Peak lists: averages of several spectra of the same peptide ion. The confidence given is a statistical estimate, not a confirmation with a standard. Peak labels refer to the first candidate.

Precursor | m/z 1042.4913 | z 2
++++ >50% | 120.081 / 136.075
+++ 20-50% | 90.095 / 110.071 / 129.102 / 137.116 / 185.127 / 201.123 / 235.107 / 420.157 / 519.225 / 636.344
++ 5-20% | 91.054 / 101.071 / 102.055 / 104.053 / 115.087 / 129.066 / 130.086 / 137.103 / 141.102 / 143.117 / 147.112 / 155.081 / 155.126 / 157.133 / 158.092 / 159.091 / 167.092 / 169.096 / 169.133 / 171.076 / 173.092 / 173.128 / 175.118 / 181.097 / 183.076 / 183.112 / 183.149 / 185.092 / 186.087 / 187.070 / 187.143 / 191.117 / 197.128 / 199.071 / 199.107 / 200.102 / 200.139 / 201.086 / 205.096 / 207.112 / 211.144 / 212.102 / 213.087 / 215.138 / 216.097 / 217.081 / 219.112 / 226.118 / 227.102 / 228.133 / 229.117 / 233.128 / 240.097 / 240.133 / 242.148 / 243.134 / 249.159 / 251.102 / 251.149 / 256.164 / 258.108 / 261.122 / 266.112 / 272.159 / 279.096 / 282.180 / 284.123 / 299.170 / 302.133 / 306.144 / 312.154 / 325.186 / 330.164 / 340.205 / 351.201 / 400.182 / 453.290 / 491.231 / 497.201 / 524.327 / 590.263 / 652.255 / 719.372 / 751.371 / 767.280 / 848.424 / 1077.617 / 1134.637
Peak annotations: 175.118 is y_1 +R, 636.344 is y_6, 751.371 is y_7 +N(deam), 848.424 is y_8 +P, 201.123 is b_2 +TV, 272.159 is b_3 +A, 158.092 is y_1-NH3, 183.112 is b_2-H2O, 173.128 is a_2, 102.055 is imm E, 104.053 is imm M, 120.081 is imm F
Top hit: TVAFNTN(deam)GEMVAPN(deam)GSIGFR [60%]; TVAFN(deam)TNGEMVAPN(deam)GSIGFR [25%]
The peaks do not settle the modification site.
Taxon: Escherichia coli

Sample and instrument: Organism: Escherichia coli. Fragment ions were generated by HCD.